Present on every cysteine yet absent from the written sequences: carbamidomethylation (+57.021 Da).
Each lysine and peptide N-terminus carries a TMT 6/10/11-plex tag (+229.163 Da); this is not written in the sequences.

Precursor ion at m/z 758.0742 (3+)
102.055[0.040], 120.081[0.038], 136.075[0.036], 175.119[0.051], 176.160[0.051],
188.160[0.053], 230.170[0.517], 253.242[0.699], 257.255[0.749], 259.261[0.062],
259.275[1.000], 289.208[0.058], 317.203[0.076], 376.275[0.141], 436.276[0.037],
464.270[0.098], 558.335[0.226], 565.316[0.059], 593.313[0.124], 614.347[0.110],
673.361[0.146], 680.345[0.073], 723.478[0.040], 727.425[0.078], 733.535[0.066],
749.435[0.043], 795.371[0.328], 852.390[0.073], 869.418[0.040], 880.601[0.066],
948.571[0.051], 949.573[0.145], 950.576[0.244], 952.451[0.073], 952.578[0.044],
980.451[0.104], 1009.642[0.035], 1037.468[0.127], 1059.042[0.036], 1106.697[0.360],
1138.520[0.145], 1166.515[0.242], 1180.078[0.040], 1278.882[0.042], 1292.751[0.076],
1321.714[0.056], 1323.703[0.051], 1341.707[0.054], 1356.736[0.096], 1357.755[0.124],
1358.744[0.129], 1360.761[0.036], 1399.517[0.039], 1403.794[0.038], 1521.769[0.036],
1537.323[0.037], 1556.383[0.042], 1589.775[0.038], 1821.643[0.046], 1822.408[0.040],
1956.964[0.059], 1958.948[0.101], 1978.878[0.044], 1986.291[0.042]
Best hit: SFESDGQGEPEFKK [0.99]
Mods: only the fixed ones
Backbone bonds with an ion: 13 of 13
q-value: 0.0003
Fragment assignments:
immonium E	102.055
immonium F	120.081
cleaved tag	230.170
a1	289.208
b1	317.203
y1	376.275
a2	436.276
b2	464.270
a3	565.316
b3	593.313
b4	680.345
y2	733.535
b5	795.371
b6	852.390
y3	880.601
a7	952.451
b7	980.451
y4	1009.642
b8	1037.468
y5	1106.697
a9	1138.520
b9	1166.515
y7	1292.751
y8-NH3	1403.794

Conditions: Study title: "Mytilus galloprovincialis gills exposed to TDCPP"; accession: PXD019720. Organism: Mytilus galloprovincialis. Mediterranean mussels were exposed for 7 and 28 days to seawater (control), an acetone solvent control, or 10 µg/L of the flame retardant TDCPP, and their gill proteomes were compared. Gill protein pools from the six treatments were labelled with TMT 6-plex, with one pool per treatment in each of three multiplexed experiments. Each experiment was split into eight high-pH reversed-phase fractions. Sample conditions: run type: fraction series; material: gills; mixed conditions: control, solvent control (acetone) and TDCPP 10 µg/L at 7 and 28 days; extract: high pH reversed-phase peptide fraction; fraction: fraction 4. The peptides come from proteins digested with trypsin. Acquisition was done on LTQ Orbitrap Elite.